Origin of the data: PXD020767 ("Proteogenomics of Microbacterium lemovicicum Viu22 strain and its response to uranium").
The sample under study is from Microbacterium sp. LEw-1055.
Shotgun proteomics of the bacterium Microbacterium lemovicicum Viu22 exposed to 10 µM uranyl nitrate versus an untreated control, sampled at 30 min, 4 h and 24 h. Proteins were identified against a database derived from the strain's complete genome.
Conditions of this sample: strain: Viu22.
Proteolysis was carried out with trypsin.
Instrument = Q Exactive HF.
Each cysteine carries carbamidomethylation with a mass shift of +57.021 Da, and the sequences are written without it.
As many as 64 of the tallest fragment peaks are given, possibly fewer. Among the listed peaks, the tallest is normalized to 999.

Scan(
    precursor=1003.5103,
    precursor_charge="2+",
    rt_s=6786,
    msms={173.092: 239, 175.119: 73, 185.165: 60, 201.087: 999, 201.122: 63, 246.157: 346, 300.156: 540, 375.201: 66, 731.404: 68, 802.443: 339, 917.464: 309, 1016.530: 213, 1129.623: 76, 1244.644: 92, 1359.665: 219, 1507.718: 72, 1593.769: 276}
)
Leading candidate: AEVISFDDLVDAGSIVEAR, 0.99
Mods: none; Elemental formula: C87H140N22O32; Precursor mass error: +2.8 ppm; Bond coverage: 13 of 18; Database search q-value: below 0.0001
Peaks accounted for: 201.087 b2; 300.156 b3; 246.157 y2; 802.443 y8; 917.464 y9; 1593.769 y15; 173.092 a2; 1359.665 y13; 1016.530 y10; 1244.644 y12; 1129.623 y11; 175.119 y1; 731.404 y7; 375.201 y3; 201.122 internal IS